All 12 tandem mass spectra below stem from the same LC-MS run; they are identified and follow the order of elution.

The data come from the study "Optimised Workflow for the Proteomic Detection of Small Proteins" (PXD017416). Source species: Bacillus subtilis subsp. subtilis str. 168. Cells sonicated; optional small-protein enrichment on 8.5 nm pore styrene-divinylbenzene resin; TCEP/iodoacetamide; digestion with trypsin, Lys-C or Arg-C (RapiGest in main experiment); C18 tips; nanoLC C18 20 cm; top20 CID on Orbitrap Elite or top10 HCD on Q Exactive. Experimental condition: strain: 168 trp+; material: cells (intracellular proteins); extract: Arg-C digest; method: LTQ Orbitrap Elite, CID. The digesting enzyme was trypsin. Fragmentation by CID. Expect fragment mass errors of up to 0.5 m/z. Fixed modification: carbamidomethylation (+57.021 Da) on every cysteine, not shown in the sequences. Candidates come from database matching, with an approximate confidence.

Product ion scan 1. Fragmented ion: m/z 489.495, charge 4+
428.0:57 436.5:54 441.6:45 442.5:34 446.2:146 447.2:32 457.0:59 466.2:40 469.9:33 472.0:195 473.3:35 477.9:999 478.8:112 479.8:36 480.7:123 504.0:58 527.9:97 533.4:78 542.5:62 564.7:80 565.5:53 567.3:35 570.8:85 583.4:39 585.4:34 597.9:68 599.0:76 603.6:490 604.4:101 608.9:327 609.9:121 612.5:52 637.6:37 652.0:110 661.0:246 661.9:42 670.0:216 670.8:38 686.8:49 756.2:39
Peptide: MNEKQKLESGQVHPSDK
Probability: 0.99
Modified residues: none; Monoisotopic mass: 1953.9578 Da; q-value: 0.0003; Measured neutral mass: 1953.951 Da; Order not fixed by the main ion series: K4-E8, S9-V12, P14-K17
Identified fragments: 477.9 -> y9²⁺, 608.9 -> y16³⁺, 446.2 -> y4, 527.9 -> y14³⁺, 570.8 -> y15³⁺, 583.4 -> y5, 447.2 -> y4 isotope

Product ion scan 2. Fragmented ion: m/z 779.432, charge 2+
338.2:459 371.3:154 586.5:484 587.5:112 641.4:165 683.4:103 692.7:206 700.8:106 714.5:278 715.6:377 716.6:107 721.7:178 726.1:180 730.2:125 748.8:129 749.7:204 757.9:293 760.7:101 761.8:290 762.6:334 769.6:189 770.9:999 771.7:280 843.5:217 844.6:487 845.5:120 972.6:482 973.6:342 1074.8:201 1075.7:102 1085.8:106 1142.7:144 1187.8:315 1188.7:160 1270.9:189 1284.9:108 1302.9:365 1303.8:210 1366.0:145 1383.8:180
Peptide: VRDLTEEELGKIR
Probability: 0.99
Modified residues: none; Monoisotopic mass: 1556.8522 Da; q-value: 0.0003; Measured neutral mass: 1556.849 Da; Order not fixed by the main ion series: none
Identified fragments: 770.9 -> parent-H2O²⁺, 844.6 -> y7, 586.5 -> y5, 972.6 -> b8, 715.6 -> y6, 1302.9 -> y11, 973.6 -> y8, 1187.8 -> y10, 714.5 -> b6, 843.5 -> b7, 1303.8 -> y11 isotope, 692.7 -> b12²⁺, 1074.8 -> y9, 1270.9 -> b11, 1383.8 -> b12, 1188.7 -> y10 isotope, 371.3 -> b3, 1142.7 -> b10, 730.2 -> y12²⁺, 845.5 -> y7 isotope, 587.5 -> y5 isotope, 1284.9 -> y11-H2O, 716.6 -> y6 isotope, 1085.8 -> b9, 1075.7 -> y9 isotope

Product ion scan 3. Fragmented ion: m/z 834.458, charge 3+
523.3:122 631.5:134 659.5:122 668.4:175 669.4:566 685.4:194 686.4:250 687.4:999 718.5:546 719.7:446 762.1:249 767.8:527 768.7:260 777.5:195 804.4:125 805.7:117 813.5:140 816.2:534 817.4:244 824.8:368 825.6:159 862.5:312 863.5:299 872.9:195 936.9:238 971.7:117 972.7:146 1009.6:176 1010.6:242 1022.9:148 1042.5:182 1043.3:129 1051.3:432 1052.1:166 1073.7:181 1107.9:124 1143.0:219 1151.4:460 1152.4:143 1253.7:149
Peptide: SISLGTAKINVNTENQISSAKAVR
Probability: 0.90
Modified residues: none; Monoisotopic mass: 2500.3609 Da; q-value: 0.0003; Measured neutral mass: 2500.352 Da; Order not fixed by the main ion series: S1-I2, T6-A7, N10-E14, N15-I17, S19-K21, A22-R24
Identified fragments: 718.5 -> y7, 816.2 -> y15²⁺, 767.8 -> y22³⁺, 1151.4 -> y22²⁺, 719.7 -> b21³⁺, 1051.3 -> y20²⁺, 936.9 -> y17²⁺, 872.9 -> y16²⁺, 1073.7 -> y10, 1022.9 -> y19²⁺, 813.5 -> y8-H2O, 631.5 -> y6, 1107.9 -> y21²⁺

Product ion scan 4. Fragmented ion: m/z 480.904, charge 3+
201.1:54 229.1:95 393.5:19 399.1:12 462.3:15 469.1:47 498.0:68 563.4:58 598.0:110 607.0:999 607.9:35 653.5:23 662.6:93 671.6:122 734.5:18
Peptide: VESMGMQDKIFR
Probability: 0.90
Modified residues: none; Monoisotopic mass: 1439.6901 Da; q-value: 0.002; Measured neutral mass: 1439.690 Da; Order not fixed by the main ion series: S3-M4, M6-R12
Identified fragments: 607.0 -> y10²⁺, 671.6 -> y11²⁺, 598.0 -> y10-H2O²⁺, 229.1 -> b2, 662.6 -> y11-H2O²⁺, 498.0 -> y8²⁺, 201.1 -> a2, 469.1 -> y7²⁺

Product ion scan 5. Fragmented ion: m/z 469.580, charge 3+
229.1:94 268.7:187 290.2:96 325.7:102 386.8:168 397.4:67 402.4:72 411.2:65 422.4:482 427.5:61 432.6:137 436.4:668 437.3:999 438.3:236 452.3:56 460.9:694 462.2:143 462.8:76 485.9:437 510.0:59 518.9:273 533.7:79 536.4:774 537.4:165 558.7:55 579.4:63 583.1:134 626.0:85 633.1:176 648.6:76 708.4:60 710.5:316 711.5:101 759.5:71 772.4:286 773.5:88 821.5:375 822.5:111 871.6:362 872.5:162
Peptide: AAEKGISDVVFDR
Probability: 0.99
Modified residues: none; Monoisotopic mass: 1405.7201 Da; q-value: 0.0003; Measured neutral mass: 1405.718 Da; Order not fixed by the main ion series: E3-G5, I6-D8, D12-R13
Identified fragments: 437.3 -> y3, 536.4 -> y4, 436.4 -> b9²⁺, 422.4 -> y11³⁺, 485.9 -> b10²⁺, 871.6 -> b9, 772.4 -> b8, 438.3 -> y3 isotope, 268.7 -> y4²⁺, 633.1 -> y11²⁺, 386.8 -> b8²⁺, 537.4 -> y4 isotope, 872.5 -> b9 isotope, 290.2 -> y2, 229.1 -> b5²⁺, 773.5 -> b8 isotope, 427.5 -> b9-H2O²⁺

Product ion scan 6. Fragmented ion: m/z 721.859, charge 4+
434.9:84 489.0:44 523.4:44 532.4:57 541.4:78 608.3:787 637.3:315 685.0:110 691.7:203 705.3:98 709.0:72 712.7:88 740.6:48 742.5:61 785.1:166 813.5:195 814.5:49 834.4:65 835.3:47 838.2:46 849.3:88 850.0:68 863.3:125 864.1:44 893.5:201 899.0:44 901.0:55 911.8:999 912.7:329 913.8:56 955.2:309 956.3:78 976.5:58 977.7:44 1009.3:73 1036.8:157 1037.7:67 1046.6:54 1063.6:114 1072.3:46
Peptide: NAKDLSLAYSPGVAEPCKDIHEDINK
Probability: 0.90
Modified residues: only the fixed ones; Monoisotopic mass: 2883.4073 Da; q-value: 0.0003; Measured neutral mass: 2883.407 Da; Order not fixed by the main ion series: N1-L7, A14-E15, P16-D19, I20-K26
Identified fragments: 911.8 -> y16²⁺, 608.3 -> y16³⁺, 637.3 -> y17³⁺, 955.2 -> y17²⁺, 691.7 -> y18³⁺, 813.5 -> b8, 785.1 -> y13²⁺, 1036.8 -> y18²⁺, 863.3 -> y15²⁺, 1063.6 -> b10, 685.0 -> y11²⁺, 434.9 -> y7²⁺, 1009.3 -> b19²⁺, 834.4 -> y14²⁺, 742.5 -> b7, 976.5 -> b9, 532.4 -> b10²⁺, 1046.6 -> b10-NH3, 814.5 -> b8 isotope, 1072.3 -> y19²⁺, 489.0 -> b9²⁺, 977.7 -> b9 isotope

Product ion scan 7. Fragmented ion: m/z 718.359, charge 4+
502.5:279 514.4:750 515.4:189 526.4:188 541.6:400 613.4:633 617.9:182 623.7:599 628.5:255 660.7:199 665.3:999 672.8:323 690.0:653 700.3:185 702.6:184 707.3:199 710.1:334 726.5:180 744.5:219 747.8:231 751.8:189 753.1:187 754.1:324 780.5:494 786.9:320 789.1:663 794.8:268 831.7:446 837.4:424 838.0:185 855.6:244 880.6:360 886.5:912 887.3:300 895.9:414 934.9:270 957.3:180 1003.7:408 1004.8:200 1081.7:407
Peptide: DVFKERLDYQHTEKPEELVMHAR
Probability: 0.99
Modified residues: none; Monoisotopic mass: 2869.4181 Da; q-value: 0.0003; Measured neutral mass: 2869.407 Da; Order not fixed by the main ion series: D1-F3, R6-D8, Y9-Q10, H11-E13, P15-E16, M20-R23
Identified fragments: 886.5 -> y21³⁺ or b14-H2O²⁺, 514.4 -> y4, 789.1 -> y13²⁺, 613.4 -> y5, 623.7 -> y15³⁺, 831.7 -> b13²⁺, 837.4 -> y20³⁺, 1003.7 -> b8, 1081.7 -> y9, 541.6 -> y9²⁺, 786.9 -> b19³⁺, 502.5 -> b8²⁺, 934.9 -> y15²⁺, 794.8 -> y19³⁺, 855.6 -> y7, 1004.8 -> b8 isotope, 515.4 -> y4 isotope, 751.8 -> y18³⁺, 526.4 -> y13³⁺, 726.5 -> y6

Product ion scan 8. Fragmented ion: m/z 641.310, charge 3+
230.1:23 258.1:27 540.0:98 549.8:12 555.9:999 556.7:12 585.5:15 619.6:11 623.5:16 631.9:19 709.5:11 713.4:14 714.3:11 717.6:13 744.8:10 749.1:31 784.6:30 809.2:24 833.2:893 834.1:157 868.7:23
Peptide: WAPAAMTPFTEDEKISK
Probability: 0.90
Modified residues: none; Monoisotopic mass: 1920.9292 Da; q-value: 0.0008; Measured neutral mass: 1920.908 Da; Order not fixed by the main ion series: A5-K17
Identified fragments: 555.9 -> y15³⁺, 833.2 -> y15²⁺, 540.0 -> y9-H2O²⁺, 749.1 -> y13²⁺, 784.6 -> y14²⁺, 258.1 -> b2, 868.7 -> y16²⁺, 230.1 -> a2

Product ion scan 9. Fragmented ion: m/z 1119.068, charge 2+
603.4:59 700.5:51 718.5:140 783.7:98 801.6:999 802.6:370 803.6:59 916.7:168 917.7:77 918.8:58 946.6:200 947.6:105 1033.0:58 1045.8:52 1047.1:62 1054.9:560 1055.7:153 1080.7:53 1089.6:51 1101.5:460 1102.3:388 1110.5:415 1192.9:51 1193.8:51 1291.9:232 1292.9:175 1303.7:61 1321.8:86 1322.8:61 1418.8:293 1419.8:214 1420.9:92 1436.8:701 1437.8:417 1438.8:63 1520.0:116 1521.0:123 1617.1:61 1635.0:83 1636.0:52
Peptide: EGFIRDVEFVEDSKQGIIR
Probability: 0.99
Modified residues: none; Monoisotopic mass: 2236.1488 Da; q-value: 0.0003; Measured neutral mass: 2236.121 Da; Order not fixed by the main ion series: G2-R5, F9-V10, S13-R19
Identified fragments: 801.6 -> y7, 1436.8 -> b12, 1054.9 -> y18²⁺, 1437.8 -> b12 isotope, 1110.5 -> parent-H2O²⁺, 802.6 -> y7 isotope, 1418.8 -> b12-H2O, 1291.9 -> y11, 946.6 -> b8, 1292.9 -> y11 isotope, 916.7 -> y8, 718.5 -> b6, 1521.0 -> y13 isotope, 1520.0 -> y13, 947.6 -> b8 isotope, 783.7 -> y7-H2O, 1420.9 -> y12, 1321.8 -> b11, 1635.0 -> y14, 917.7 -> y8 isotope, 1617.1 -> y14-H2O, 1322.8 -> b11 isotope, 1303.7 -> b11-H2O, 603.4 -> b5, 1636.0 -> y14 isotope, 1045.8 -> y9, 700.5 -> b6-H2O, 1192.9 -> b10

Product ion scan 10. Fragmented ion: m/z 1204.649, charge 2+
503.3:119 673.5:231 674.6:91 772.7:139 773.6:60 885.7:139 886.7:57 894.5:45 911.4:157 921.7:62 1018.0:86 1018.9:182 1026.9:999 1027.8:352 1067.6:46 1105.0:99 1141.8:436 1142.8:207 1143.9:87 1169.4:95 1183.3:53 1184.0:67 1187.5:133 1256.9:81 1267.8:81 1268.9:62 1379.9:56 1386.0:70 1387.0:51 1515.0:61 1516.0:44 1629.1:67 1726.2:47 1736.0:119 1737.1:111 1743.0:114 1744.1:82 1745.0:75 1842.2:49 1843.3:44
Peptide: ISGVPIVNNEEDQKLVGIITNR
Probability: 0.99
Modified residues: none; Monoisotopic mass: 2407.3071 Da; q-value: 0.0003; Measured neutral mass: 2407.283 Da; Order not fixed by the main ion series: I1-S2, G3-V4, P5-I6, Q13-K14, G17-I18, I19-R22
Identified fragments: 1026.9 -> y18²⁺, 1141.8 -> y10, 673.5 -> y6, 1142.8 -> y10 isotope, 772.7 -> y7, 885.7 -> y8, 1736.0 -> b16, 503.3 -> y4, 1743.0 -> y15, 1737.1 -> b16 isotope, 1105.0 -> y20²⁺, 674.6 -> y6 isotope, 1018.0 -> y18-H2O²⁺, 1744.1 -> y15 isotope, 1256.9 -> y11, 1267.8 -> b12, 1386.0 -> y12, 1629.1 -> y14, 921.7 -> y16²⁺, 1268.9 -> b12 isotope, 1515.0 -> y13, 773.6 -> y7 isotope, 886.7 -> y8 isotope, 1387.0 -> y12 isotope, 1842.2 -> y16, 1726.2 -> y15-NH3, 894.5 -> b9, 1516.0 -> y13 isotope, 1843.3 -> y16 isotope

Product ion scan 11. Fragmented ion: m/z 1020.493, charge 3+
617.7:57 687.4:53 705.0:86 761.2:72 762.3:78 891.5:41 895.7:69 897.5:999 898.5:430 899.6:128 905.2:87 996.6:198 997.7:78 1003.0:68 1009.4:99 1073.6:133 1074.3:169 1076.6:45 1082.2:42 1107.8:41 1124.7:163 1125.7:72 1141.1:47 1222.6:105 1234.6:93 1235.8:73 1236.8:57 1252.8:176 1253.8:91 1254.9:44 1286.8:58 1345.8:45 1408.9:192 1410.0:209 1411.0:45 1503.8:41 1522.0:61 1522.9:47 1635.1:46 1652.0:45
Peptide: QLMDEYEKTLSSIIGVQQVPEEETHR
Probability: 0.90
Modified residues: none; Monoisotopic mass: 3058.4917 Da; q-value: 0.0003; Measured neutral mass: 3058.457 Da; Order not fixed by the main ion series: Q1-L2, M3-D4, Y6-E7, K8-S12, G15-V16, P20-R26
Identified fragments: 897.5 -> y7, 898.5 -> y7 isotope, 1410.0 -> y24²⁺, 996.6 -> y8, 1408.9 -> y12, 1252.8 -> y10, 1124.7 -> y9, 1222.6 -> y21²⁺, 1234.6 -> b10-NH3 or y10-H2O, 1253.8 -> y10 isotope, 705.0 -> y12²⁺, 997.7 -> y8 isotope, 1125.7 -> y9 isotope, 895.7 -> b16-H2O²⁺, 1522.0 -> y13, 1286.8 -> y22²⁺, 1522.9 -> y13 isotope, 1635.1 -> y14, 1652.0 -> b14, 1076.6 -> y19²⁺, 1082.2 -> b19²⁺, 891.5 -> b7-H2O, 1107.8 -> y9-NH3

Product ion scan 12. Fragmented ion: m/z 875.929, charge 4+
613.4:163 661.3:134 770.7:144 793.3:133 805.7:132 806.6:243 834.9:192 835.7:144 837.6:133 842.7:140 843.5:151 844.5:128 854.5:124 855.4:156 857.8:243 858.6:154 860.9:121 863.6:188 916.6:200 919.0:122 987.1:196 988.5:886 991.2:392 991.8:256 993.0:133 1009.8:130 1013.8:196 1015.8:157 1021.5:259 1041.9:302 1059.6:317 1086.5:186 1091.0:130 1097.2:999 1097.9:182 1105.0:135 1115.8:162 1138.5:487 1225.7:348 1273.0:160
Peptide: HTAAYDALIADYLTDVVGEKEPEQFTVTFEK
Probability: 0.90
Modified residues: none; Monoisotopic mass: 3499.7035 Da; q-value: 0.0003; Measured neutral mass: 3499.687 Da; Order not fixed by the main ion series: H1-L8, A10-L13, D15-G18, K20-E21, P22-K31
Identified fragments: 1138.5 -> b21²⁺, 991.2 -> y17²⁺, 1225.7 -> y10, 1041.9 -> y18²⁺, 806.6 -> y13²⁺, 834.9 -> y14²⁺ or b23³⁺, 613.4 -> y10²⁺, 1273.0 -> y22²⁺, 843.5 -> b8, 1009.8 -> b19²⁺, 854.5 -> y7-NH3